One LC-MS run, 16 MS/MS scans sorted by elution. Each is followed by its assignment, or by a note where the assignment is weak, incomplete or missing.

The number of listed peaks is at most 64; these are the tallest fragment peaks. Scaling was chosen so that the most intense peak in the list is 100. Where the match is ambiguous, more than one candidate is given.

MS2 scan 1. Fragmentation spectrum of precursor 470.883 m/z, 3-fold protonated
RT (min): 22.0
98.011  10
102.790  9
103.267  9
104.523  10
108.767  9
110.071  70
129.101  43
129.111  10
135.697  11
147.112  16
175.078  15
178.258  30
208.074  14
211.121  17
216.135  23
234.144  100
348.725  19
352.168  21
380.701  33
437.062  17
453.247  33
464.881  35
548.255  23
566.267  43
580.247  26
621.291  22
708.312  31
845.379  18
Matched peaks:
110.071 → imm. H
129.101 → y1-H2O
147.112 → y1
211.121 → a2
216.135 → y2-H2O
234.144 → y2
352.168 → b7^2+
464.881 → prec-H2O^3+
548.255 → b6-H2O
566.267 → b6
580.247 → b12-H2O^2+
621.291 → y6
708.312 → y7
845.379 → y8
Leading candidate: HTANAAHSSQGDSK - 0.90

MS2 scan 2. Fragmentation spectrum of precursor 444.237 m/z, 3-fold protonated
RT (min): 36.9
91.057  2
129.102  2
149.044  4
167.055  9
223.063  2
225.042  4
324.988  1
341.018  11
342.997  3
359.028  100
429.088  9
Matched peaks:
129.102 → y1-H2O
Leading candidate: KLNDEKDNNLK - 0.60

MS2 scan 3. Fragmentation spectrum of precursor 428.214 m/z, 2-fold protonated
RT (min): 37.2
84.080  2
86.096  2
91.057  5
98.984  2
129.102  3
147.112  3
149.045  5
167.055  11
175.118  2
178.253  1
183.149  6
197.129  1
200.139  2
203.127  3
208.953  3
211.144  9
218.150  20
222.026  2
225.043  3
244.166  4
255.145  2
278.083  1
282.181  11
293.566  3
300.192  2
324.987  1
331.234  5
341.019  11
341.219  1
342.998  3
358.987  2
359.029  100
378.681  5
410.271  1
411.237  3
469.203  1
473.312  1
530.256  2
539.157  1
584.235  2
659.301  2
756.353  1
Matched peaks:
84.080 → imm. K-NH3
129.102 → y1-H2O
147.112 → y1
197.129 → b2
244.166 → y2
378.681 → y8^2+
530.256 → y6
659.301 → y7
756.353 → y8
Leading candidate: VPEGGDGPK - 0.90

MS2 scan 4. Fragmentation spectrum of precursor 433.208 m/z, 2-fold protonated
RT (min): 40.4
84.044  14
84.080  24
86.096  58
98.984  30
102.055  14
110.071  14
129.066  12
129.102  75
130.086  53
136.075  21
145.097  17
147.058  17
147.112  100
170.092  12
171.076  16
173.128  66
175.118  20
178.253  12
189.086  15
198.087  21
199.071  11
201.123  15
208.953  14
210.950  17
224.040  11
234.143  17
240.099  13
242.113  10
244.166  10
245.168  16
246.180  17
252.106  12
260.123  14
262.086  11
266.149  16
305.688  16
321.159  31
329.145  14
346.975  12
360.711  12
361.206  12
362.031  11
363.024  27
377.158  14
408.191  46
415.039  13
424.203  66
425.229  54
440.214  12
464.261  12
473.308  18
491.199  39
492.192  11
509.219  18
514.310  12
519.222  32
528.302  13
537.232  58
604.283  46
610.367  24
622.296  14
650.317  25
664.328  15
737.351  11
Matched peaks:
84.044 → imm. E-H2O
84.080 → imm. K-NH3
86.096 → imm. L/I
102.055 → imm. E
129.102 → y1-H2O
130.086 → y1-NH3
147.112 → y1
198.087 → b2-H2O
199.071 → b2-NH3
321.159 → y2
408.191 → y3
424.203 → prec-H2O^2+
440.214 → b4-H2O
519.222 → y4-H2O
537.232 → y4
650.317 → y5
737.351 → y6
Leading candidate: QSIESC[+71.0371]K - 0.90

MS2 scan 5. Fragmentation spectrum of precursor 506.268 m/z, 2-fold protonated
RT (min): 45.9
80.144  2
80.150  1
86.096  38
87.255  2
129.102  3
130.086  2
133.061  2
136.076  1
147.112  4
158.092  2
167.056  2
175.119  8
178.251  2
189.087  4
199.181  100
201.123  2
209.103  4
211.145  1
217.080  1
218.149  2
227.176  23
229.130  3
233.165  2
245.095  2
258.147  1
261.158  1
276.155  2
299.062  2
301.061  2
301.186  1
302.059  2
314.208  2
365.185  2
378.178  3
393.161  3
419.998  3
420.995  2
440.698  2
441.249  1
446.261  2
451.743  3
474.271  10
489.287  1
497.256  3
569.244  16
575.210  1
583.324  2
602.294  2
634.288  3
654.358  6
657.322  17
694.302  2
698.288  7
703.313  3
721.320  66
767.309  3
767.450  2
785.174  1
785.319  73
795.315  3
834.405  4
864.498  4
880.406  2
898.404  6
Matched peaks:
86.096 → imm. L/I
129.102 → y1-H2O
130.086 → y1-NH3
147.112 → y1
245.095 → b2
258.147 → y2-H2O
276.155 → y2
446.261 → y4
474.271 → prec-CH4SO^2+
497.256 → prec-H2O^2+
583.324 → y5
654.358 → y6
767.450 → y7
864.498 → y8
Leading candidate: M[+15.9949]PIAHGIEK - 0.90

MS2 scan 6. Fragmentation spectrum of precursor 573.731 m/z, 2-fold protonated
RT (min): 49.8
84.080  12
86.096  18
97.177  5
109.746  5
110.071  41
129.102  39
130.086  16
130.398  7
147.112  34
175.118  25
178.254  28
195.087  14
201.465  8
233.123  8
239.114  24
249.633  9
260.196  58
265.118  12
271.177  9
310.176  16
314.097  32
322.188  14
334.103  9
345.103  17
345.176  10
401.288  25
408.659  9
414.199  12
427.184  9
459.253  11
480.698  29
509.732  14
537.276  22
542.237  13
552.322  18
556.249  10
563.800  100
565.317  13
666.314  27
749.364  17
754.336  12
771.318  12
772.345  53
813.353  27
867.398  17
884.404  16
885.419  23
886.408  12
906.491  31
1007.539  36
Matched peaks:
175.118 → y1
322.188 → y2
334.103 → b3
480.698 → y7^2+
537.276 → y4
666.314 → y5
813.353 → y6
Leading candidate: ADM[+15.9949]M[+15.9949]ESQFR - 0.90

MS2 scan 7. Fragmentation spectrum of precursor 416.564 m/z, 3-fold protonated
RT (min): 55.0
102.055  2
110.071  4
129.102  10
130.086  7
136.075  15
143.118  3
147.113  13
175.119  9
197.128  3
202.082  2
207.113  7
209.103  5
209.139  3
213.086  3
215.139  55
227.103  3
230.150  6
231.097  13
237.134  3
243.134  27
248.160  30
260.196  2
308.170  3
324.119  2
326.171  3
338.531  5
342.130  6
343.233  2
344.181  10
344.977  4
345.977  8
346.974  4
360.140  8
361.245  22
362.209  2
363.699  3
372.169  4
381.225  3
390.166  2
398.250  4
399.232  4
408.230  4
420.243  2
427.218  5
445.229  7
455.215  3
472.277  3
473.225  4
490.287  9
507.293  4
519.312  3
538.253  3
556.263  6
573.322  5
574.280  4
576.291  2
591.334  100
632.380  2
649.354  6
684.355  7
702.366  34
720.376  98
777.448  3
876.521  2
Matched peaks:
102.055 → imm. E
110.071 → imm. H
129.102 → y1-H2O
130.086 → y1-NH3
136.075 → imm. Y
147.113 → y1
207.113 → a2
260.196 → y2
338.531 → y8^3+
362.209 → y9^3+
372.169 → b3
507.293 → y8^2+
649.354 → y5
777.448 → y6
876.521 → y7
Leading candidate: YAHVKPEYLK - 0.90

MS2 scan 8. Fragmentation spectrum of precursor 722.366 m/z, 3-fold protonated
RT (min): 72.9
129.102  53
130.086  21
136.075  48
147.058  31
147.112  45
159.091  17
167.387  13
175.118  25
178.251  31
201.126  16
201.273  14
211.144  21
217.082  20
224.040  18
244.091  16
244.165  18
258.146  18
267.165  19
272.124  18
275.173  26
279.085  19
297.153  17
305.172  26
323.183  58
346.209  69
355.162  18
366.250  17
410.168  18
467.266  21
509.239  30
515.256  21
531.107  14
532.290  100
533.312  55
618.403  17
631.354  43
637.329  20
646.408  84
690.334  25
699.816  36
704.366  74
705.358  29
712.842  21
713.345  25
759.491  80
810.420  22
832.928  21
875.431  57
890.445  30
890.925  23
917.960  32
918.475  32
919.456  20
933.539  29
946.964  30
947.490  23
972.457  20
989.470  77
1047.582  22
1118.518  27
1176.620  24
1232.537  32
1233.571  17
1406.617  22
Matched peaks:
129.102 → y1-H2O
130.086 → y1-NH3
147.112 → y1
159.091 → imm. W
211.144 → internal-PI
258.146 → y2-NH3
267.165 → b5^2+
275.173 → y2
305.172 → b3-H2O
323.183 → b3
346.209 → y3
467.266 → b8^2+
515.256 → y4-NH3
532.290 → y4
533.312 → b5
631.354 → y5
637.329 → b11-NH3^2+
646.408 → b6
759.491 → b7
875.431 → y7
933.539 → b8
972.457 → y8-NH3
989.470 → y8
1047.582 → b9
1118.518 → y9
1176.620 → b10
1406.617 → y11
Leading candidate: KGHPIIIC[+71.0371]NENDEVWAQK - 0.90

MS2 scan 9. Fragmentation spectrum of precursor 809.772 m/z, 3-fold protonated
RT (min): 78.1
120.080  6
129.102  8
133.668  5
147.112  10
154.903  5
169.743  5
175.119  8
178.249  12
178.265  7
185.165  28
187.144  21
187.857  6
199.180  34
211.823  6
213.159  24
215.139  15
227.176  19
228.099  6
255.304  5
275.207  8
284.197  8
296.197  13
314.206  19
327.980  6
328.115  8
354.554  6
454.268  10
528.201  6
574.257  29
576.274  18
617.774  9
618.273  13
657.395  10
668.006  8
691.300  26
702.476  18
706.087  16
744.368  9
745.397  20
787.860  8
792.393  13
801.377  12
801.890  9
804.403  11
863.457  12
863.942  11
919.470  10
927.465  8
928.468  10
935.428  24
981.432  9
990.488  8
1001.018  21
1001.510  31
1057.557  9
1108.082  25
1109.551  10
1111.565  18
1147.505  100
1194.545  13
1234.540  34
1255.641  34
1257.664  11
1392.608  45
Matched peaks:
120.080 → imm. F
129.102 → y1-H2O
147.112 → y1
185.165 → a2
213.159 → b2
275.207 → y2
296.197 → b3-H2O
314.206 → b3
454.268 → internal-PIDK
657.395 → y6
863.457 → y15^2+
927.465 → y16^2+
1001.018 → y17^2+
1057.557 → y18^2+
1108.082 → y19^2+
1255.641 → y11
Leading candidate: VLTLFQVDQKPSNYHGPIDKK - 0.90

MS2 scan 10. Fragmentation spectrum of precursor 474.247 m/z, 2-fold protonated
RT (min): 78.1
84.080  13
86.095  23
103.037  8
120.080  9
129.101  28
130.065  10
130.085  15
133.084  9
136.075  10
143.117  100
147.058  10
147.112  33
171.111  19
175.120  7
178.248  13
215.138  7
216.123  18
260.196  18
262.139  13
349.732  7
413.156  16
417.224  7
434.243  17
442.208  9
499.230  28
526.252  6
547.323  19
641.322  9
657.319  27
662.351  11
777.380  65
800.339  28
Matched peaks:
84.080 → imm. K-NH3
86.095 → imm. L/I
129.101 → y1-H2O
130.085 → y1-NH3
143.117 → a2
147.112 → y1
171.111 → b2
260.196 → y2
417.224 → y3-NH3
434.243 → y3
547.323 → y4
662.351 → y5
777.380 → y6
Leading candidate: GIDDLC[+71.0371]LK - 0.90

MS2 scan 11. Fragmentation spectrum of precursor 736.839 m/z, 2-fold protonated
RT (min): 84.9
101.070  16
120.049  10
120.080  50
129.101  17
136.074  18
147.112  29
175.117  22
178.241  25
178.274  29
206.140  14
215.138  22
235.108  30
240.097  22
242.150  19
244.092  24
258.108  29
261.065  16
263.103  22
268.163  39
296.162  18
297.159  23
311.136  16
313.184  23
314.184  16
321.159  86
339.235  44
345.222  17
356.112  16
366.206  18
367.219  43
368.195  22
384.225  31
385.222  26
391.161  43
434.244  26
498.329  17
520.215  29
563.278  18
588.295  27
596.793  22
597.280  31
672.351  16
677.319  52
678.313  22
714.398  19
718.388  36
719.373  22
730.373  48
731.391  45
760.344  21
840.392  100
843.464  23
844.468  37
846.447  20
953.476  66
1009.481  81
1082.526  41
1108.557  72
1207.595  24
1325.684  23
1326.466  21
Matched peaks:
101.070 → imm. Q
120.080 → imm. F
129.101 → y1-H2O
136.074 → imm. Y
147.112 → y1
235.108 → a2
263.103 → b2
321.159 → y2
391.161 → b3
434.244 → y3
563.278 → y4
596.793 → y9-H2O^2+
597.280 → y9-NH3^2+
677.319 → y5
840.392 → y6
953.476 → y7
1082.526 → y8
Leading candidate: FDQELYNELC[+71.0371]K - 0.90

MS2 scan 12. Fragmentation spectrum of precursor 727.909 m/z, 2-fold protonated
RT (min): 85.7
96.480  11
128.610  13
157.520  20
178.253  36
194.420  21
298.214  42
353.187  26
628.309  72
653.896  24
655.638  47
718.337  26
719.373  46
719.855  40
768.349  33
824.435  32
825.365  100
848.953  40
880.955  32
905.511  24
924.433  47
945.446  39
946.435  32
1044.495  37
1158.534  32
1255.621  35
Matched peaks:
298.214 → b3
718.337 → y5
945.446 → y7
Leading candidate: AILLVNLHEYNR - 0.90

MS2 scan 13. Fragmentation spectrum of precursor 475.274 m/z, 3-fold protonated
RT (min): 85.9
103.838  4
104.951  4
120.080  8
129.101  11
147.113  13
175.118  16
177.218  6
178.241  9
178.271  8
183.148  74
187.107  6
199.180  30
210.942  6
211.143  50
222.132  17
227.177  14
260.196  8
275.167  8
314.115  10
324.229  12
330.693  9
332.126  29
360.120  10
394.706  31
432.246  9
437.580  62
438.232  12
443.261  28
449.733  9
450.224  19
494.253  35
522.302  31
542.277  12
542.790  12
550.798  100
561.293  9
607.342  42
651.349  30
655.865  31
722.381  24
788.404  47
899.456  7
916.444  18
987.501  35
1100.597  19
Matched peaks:
120.080 → imm. F
175.118 → y1
183.148 → a2
199.180 → internal-IL-CO
211.143 → b2
227.177 → internal-IL
324.229 → b3
394.706 → y6^2+
437.580 → y11^3+
449.733 → y7-H2O^2+
450.224 → y7-NH3^2+
494.253 → y8^2+
522.302 → y4
542.277 → y9-NH3^2+
550.798 → y9^2+
607.342 → y10^2+
651.349 → y5
655.865 → y11^2+
788.404 → y6
987.501 → y8
1100.597 → y9
Leading candidate: IPILAQHESFLR - 0.99

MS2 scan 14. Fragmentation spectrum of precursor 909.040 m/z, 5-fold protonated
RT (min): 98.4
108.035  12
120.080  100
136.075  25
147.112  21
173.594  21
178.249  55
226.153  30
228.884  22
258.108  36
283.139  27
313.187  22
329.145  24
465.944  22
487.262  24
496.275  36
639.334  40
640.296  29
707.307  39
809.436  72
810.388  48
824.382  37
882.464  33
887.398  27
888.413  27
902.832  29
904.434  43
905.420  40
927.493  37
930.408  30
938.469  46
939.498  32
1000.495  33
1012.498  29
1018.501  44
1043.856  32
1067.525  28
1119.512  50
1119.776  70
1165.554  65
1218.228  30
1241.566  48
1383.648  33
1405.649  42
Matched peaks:
120.080 → imm. F
136.075 → imm. Y
147.112 → y1
226.153 → internal-PK
283.139 → a2
639.334 → y5
640.296 → b11^2+
707.307 → b6
809.436 → y7
887.398 → b8-H2O
904.434 → y23^3+
905.420 → b8
938.469 → y8
1000.495 → b9-H2O
1018.501 → b9
1165.554 → b10
Leading candidate: YFTHASPTLFNAGTPKPQM[+15.9949]SSC[+71.0371]FLVAM[+15.9949]KEDSIEGIYDTLK - 0.90

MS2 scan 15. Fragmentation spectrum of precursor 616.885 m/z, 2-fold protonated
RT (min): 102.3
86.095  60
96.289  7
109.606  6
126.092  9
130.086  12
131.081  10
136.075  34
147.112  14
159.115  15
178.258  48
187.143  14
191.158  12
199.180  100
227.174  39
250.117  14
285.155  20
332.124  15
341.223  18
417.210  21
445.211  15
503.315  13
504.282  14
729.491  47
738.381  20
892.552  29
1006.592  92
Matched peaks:
86.095 → imm. L/I
130.086 → y1-NH3
136.075 → imm. Y
147.112 → y1
199.180 → a2
227.174 → b2
341.223 → b3
503.315 → y5
504.282 → b4
729.491 → y7
892.552 → y8
1006.592 → y9
Leading candidate: IINYILTAALK - 0.99

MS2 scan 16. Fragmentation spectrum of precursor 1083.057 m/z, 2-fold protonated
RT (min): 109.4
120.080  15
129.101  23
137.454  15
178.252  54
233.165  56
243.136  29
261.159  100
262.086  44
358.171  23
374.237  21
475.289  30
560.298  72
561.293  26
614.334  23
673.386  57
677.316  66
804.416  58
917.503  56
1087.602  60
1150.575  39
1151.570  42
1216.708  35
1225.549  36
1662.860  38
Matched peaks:
120.080 → imm. F
129.101 → y1-H2O
233.165 → a2
261.159 → b2
374.237 → b3
560.298 → y6
673.386 → y7
804.416 → y8
917.503 → y9
1087.602 → y11
1662.860 → b15
Leading candidate: LFLEDETTEGIIMLGEIGGK - 0.90

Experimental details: Experimental condition: organism: Saccharomyces cerevisiae. The sample was digested using trypsin. Note that fragmentation was by HCD.